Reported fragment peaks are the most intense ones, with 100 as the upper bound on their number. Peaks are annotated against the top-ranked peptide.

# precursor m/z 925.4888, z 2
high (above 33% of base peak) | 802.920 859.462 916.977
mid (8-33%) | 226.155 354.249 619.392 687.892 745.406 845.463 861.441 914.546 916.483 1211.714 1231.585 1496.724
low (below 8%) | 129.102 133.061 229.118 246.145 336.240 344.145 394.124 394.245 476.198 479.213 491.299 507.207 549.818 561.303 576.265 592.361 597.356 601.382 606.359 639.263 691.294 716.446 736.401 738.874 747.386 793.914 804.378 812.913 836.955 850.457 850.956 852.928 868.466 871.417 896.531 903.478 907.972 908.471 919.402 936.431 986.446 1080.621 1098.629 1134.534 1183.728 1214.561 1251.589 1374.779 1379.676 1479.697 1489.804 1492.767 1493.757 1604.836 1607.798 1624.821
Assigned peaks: [(133.061, "y1"), (226.155, "b2"), (229.118, "y2-NH3"), (246.145, "y2"), (336.240, "b3-H2O"), (344.145, "y3-NH3"), (354.249, "b3"), (394.124, "int. YDD"), (394.245, "int. KPPA"), (476.198, "y4"), (479.213, "int. SIYD"), (491.299, "int. PKPPA"), (507.207, "int. IYDD"), (549.818, "b11++"), (561.303, "int. PPAPPT"), (576.265, "int. PSIYD"), (597.356, "b12-H2O++"), (601.382, "b6-H2O"), (606.359, "b12++"), (619.392, "b6"), (639.263, "y5"), (687.892, "b13++"), (691.294, "int. PSIYDD"), (716.446, "b7"), (736.401, "b14-H2O++"), (745.406, "b14++"), (793.914, "b15-H2O++"), (802.920, "b15++"), (812.913, "y15++"), (850.457, "b16-H2O++"), (850.956, "b16-NH3++"), (852.928, "y16-NH3++"), (859.462, "b16++"), (861.441, "y16++"), (896.531, "b9-H2O"), (914.546, "b9"), (916.483, "prec-H2O++"), (916.977, "prec-NH3++"), (919.402, "y8-NH3"), (936.431, "y8"), (1080.621, "b11-H2O"), (1098.629, "b11"), (1134.534, "y10"), (1211.714, "b12"), (1214.561, "y11-NH3"), (1231.585, "y11"), (1374.779, "b13"), (1479.697, "y14-NH3"), (1489.804, "b14"), (1496.724, "y14"), (1604.836, "b15"), (1607.798, "y15-NH3"), (1624.821, "y15")]
Assignment: KPKPPAPPTPSIYDDIN (confidence 99%)
Molecular formula: C85H132N20O26; Calculated mass: 1848.9622 Da; Matched intensity: 90%; Order not shown by the fragments: P4-A6, P8-T9, P10-S11

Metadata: Conditions of this sample: run type: standard. Which fragmentation method? HCD. The sample consists of synthetic peptides.